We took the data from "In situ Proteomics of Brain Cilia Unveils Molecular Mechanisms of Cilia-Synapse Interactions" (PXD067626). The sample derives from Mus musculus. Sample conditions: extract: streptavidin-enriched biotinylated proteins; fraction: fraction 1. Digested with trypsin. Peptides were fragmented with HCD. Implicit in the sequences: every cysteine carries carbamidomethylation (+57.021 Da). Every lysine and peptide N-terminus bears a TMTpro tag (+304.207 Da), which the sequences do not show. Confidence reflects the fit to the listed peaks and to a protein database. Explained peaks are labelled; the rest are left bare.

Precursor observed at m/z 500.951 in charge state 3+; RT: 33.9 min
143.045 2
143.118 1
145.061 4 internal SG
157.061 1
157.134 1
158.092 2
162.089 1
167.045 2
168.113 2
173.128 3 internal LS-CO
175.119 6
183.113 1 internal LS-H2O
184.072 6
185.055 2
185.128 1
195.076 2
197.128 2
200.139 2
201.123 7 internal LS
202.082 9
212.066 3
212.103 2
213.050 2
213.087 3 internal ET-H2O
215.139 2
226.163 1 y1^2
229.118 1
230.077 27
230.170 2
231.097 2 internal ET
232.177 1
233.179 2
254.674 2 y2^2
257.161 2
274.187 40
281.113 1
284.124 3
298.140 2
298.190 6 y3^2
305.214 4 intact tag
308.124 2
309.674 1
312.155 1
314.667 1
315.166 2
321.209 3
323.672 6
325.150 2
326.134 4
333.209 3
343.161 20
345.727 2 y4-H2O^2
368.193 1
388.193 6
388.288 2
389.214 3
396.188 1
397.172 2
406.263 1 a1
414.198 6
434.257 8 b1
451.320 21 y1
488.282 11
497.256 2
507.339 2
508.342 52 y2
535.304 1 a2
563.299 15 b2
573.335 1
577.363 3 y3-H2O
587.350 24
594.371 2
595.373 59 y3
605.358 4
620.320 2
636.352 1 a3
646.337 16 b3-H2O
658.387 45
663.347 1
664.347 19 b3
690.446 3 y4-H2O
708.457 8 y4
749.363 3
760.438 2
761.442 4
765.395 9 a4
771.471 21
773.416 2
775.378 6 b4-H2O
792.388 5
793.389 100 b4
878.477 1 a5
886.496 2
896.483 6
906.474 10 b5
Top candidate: EETELSGK
Assignment confidence: 99%
Intensity explained: 52%; Cleavages seen: 7 of 7; Organism: Mus musculus; Order not shown by the fragments: none